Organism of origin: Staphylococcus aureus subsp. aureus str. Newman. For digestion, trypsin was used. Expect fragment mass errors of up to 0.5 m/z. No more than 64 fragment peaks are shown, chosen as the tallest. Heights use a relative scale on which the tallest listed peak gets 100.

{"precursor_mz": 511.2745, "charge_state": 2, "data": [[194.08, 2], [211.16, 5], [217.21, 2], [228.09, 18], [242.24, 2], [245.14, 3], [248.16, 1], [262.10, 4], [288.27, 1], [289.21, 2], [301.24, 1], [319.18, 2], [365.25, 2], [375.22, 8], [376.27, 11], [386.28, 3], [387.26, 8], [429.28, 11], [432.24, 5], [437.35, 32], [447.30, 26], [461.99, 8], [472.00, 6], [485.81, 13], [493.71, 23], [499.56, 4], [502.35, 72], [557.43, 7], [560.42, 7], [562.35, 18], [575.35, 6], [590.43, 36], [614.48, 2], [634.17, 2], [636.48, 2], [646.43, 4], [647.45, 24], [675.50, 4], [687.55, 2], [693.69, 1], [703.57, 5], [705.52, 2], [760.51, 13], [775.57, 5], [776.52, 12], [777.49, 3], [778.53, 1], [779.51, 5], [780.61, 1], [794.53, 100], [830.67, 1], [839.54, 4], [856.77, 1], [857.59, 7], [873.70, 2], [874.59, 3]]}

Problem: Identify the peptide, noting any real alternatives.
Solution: VQFSIASNR, probability 99%

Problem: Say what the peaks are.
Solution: 289.21 y2, 376.27 y3, 447.30 y4, 560.42 y5, 647.45 y6, 794.53 y7, 461.99 y8²⁺, 228.09 b2, 375.22 b3, 575.35 b5, 646.43 b6, 429.28 y4-H2O, 776.52 y7-H2O, 211.16 b2-NH3, 557.43 b5-H2O, 502.35 precursor-H2O²⁺

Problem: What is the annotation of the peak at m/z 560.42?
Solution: Ion: y5. m/z: 560.42. Corresponds to the last 5 residues (IASNR), charge 1+.

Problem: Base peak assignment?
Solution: You are looking at y7 at m/z 794.53, which corresponds to the last 7 residues (FSIASNR), charge 1+.